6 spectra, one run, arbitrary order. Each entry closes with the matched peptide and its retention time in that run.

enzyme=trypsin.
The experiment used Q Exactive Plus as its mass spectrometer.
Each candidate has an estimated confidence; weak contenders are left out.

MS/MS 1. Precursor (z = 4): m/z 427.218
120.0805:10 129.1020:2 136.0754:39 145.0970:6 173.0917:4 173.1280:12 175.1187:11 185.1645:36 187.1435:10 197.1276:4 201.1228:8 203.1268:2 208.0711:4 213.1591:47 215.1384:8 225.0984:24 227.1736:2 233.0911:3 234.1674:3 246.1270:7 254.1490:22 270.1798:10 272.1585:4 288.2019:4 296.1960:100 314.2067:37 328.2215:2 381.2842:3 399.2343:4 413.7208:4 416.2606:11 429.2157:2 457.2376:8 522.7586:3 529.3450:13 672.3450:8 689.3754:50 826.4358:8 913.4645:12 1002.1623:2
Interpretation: ATVLNYMSHC(cam)IQIR
Certainty: 99%
Alternatives: none in contention
Peak identities: 296.1960 [int TVL-H2O], 689.3754 [y5], 136.0754 [immonium Y], 314.2067 [int TVL], 254.1490 [b3-H2O], 529.3450 [y4], 913.4645 [y7], 175.1187 [y1], 416.2606 [y3], 457.2376 [y7++], 826.4358 [y6], 672.3450 [y5-NH3], 145.0970 [a2], 413.7208 [y6++], 173.0917 [b2], 272.1585 [b3], 399.2343 [y3-NH3], 288.2019 [y2], 522.7586 [y8++]
RT: 114.5 min

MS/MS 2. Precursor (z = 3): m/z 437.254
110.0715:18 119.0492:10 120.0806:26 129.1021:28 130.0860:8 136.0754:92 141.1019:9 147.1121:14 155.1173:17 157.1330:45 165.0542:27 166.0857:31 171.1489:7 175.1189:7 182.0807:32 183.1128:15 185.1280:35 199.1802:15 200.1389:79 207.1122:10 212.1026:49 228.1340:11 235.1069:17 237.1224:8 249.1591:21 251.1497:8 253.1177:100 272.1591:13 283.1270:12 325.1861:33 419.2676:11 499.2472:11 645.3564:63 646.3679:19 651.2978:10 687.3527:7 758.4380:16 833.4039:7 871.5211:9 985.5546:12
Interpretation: NIPNILPESGKK
Certainty: 99%
Alternatives: none in contention
Peak identities: 200.1389 [a2], 645.3564 [y6], 325.1861 [b3], 129.1021 [y1-H2O], 758.4380 [y7], 147.1121 [y1], 985.5546 [y9], 228.1340 [b2], 499.2472 [int PESGK], 871.5211 [y8], 130.0860 [y1-NH3]
RT: 77.8 min

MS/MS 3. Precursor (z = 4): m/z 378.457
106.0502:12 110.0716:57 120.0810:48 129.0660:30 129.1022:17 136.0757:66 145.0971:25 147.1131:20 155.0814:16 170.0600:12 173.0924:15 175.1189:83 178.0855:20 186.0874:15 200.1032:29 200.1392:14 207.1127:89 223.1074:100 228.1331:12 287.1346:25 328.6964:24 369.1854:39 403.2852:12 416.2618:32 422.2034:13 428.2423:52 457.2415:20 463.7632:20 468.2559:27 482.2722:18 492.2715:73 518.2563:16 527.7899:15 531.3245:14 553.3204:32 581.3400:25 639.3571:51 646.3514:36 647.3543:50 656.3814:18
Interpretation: TANLGAGAAQPLRDR
Certainty: 99%
Alternatives: none in contention
Peak identities: 175.1189 [y1], 492.2715 [y9++], 428.2423 [y7++], 639.3571 [y5-NH3], 200.1032 [int AGA], 287.1346 [b3], 145.0971 [a2], 328.6964 [y5++], 457.2415 [b5], 463.7632 [y8++], 656.3814 [y5], 482.2722 [int PLRD], 155.0814 [b2-H2O], 173.0924 [b2], 527.7899 [y10++], 186.0874 [int GAG]
Further peaks fit a co-eluting peptide: RPDVLHQLR (3+), giving 369.1854 [b3], 416.2618 [y3], 468.2559 [b4], 553.3204 [y4], 581.3400 [b5]
RT: 50.9 min

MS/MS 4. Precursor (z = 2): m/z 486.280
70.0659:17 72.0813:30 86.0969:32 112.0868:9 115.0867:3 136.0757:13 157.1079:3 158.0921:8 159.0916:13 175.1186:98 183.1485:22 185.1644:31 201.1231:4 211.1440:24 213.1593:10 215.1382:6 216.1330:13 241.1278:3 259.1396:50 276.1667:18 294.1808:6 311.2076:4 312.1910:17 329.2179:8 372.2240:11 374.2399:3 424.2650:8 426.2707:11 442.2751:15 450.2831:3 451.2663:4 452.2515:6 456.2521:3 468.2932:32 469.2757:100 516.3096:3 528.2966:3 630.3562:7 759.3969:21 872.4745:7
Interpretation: VLENAANIK
Certainty: 99%
Alternatives: none in contention
Peak identities: 86.0969 [immonium L/I], 185.1644 [a2], 72.0813 [immonium V], 759.3969 [y7], 213.1593 [b2], 872.4745 [y8], 630.3562 [y6], 456.2521 [b4], 516.3096 [y5], 374.2399 [y3]
RT: 46.0 min

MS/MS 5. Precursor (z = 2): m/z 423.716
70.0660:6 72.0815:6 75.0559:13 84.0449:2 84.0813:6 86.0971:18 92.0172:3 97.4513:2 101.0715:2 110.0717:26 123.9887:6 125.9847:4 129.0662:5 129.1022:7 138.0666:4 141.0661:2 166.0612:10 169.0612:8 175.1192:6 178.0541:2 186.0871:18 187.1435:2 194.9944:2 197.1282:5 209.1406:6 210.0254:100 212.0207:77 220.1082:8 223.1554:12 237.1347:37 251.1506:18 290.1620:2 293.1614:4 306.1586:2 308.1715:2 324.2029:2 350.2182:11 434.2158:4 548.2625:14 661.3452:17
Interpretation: GQINQMR
Certainty: 99%
Alternatives: none in contention
Peak identities: 186.0871 [b2], 86.0971 [immonium L/I], 661.3452 [y5], 548.2625 [y4], 169.0612 [b2-NH3], 175.1192 [y1], 434.2158 [y3], 306.1586 [y2], 84.0449 [immonium Q-NH3], 101.0715 [immonium Q]
RT: 27.7 min

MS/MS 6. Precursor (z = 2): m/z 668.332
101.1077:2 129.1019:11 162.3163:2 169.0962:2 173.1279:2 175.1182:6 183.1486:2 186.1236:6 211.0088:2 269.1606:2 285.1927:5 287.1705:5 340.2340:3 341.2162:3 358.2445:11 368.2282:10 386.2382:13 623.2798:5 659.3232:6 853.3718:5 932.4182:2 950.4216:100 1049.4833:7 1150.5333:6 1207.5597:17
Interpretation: KGTVPTEMSTER
Certainty: 99%
Alternatives: none in contention
Peak identities: 950.4216 [y8], 1207.5597 [y11], 386.2382 [b4], 358.2445 [a4], 368.2282 [b4-H2O], 1049.4833 [y9], 1150.5333 [y10], 175.1182 [y1], 186.1236 [b2], 659.3232 [parent-H2O++], 853.3718 [y7], 287.1705 [b3], 623.2798 [y5], 932.4182 [y8-H2O], 269.1606 [b3-H2O], 169.0962 [b2-NH3], 101.1077 [a1]
RT: 36.7 min